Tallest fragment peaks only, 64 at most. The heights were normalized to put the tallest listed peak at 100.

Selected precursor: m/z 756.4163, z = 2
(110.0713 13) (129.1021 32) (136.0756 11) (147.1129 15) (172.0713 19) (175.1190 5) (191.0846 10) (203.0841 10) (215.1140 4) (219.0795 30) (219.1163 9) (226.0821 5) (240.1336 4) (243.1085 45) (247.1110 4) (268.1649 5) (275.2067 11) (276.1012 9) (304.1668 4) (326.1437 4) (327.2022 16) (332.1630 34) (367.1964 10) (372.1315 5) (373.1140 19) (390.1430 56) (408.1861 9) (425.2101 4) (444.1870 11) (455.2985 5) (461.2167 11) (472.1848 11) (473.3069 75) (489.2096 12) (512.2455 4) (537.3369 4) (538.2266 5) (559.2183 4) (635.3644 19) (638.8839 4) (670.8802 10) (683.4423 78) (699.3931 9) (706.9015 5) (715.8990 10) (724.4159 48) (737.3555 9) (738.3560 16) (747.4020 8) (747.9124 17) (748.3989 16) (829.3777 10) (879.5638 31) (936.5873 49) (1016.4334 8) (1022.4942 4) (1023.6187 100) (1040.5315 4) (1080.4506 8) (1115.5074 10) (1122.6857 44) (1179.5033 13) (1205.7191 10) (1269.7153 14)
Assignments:
ion	m/z
y1 +K	147.1129
y2 +K	275.2067
y4 +PT	473.3069
y6 +PL	683.4423
y8 +PV	879.5638
y9 +G	936.5873
y10 +S	1023.6187
y11 +V	1122.6857
y12 +M(+15.99)	1269.7153
y12(2+)	635.3644
y13(2+) +A	670.8802
y14(2+) +G	699.3931
b2 +NG	172.0713
b3 +A	243.1085
b4 +M(+15.99)	390.1430
b5 +V	489.2096
b9	829.3777
y1-H2O	129.1021
y4-H2O	455.2985
y12-CH4SO	1205.7191
y13-CH4SO(2+)	638.8839
b3-NH3	226.0821
b4-CH4SO	326.1437
b4-H2O	372.1315
b4-NH3	373.1140
b5-CH4SO	425.2101
b5-NH3	472.1848
b6-CH4SO	512.2455
b6-NH3	559.2183
b11-NH3	1022.4942
a3	215.1140
a5	461.2167
prec-CH4SO(2+)	724.4159
prec-H2O(2+)	747.4020
internal-AM(+15.99)-CO	191.0846
internal-AM(+15.99)	219.0795
internal-M(+15.99)V-CO	219.1163
internal-M(+15.99)V	247.1110
internal-GAM(+15.99)	276.1012
internal-PTK	327.2022
internal-PLPTK	537.3369
Ranking:
1. NGAM(+15.99)VSGPVPLPTKK (99%)
Modified residues: oxidation on M4 | Error: +0.2 ppm | Matched intensity: 79% | Precursor neutral mass: 1510.818 Da | Residues the ladder does not order: P8-V9, P10-L11, P12-T13

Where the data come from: Digestion: trypsin.